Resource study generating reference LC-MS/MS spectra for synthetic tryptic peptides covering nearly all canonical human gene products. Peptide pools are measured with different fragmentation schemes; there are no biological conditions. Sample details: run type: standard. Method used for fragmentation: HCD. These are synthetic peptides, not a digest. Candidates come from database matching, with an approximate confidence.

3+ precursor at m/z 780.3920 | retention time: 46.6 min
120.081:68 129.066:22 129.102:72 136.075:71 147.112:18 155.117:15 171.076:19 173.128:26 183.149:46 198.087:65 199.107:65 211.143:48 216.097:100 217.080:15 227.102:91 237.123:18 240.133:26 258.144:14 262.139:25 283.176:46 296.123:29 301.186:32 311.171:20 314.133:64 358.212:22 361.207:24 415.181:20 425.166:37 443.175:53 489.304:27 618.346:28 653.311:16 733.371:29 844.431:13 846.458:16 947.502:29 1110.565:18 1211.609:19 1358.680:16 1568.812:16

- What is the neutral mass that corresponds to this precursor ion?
  Neutral mass = 3 × (m/z − 1.00728) = 2338.154 Da.

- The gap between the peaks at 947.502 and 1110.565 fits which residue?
  Between the peaks lies a gap of 163.063, matching tyrosine (Y), for which the residue mass is 163.063.

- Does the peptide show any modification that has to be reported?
  None.

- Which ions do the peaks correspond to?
  147.112	y1+ +K
262.139	y2+ +D
361.207	y3+ +V
489.304	y4+ +K
618.346	y5+ +E
733.371	y6+ +D
846.458	y7+ +L
947.502	y8+ +T
1110.565	y9+ +Y
1211.609	y10+ +T
1358.680	y11+ +F
1568.812	y13+ +PL
129.066	b2+ +AG
216.097	b3+ +S
129.102	y1-H2O+
198.087	b3-H2O+
311.171	b4-H2O+
183.149	int. LP-CO
199.107	int. PE-CO
211.143	int. LP
217.080	int. ES
227.102	int. PE
240.133	int. EK-H2O
258.144	int. EK
296.123	int. PES-H2O
314.133	int. PES
358.212	int. PLF
443.175	int. PESE
653.311	int. PESEPL
120.081	F immonium
136.075	Y immonium

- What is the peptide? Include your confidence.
    AGSLPESEPLFTYTLDEKVDK | secure

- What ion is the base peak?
  The peak at m/z 216.097 is assigned to b3+, which represents the first 3 residues (AGS), charge 1+.

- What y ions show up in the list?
  y1, y2, y3, y4, y5, y6, y7, y8, y9, y10, y11 and y13.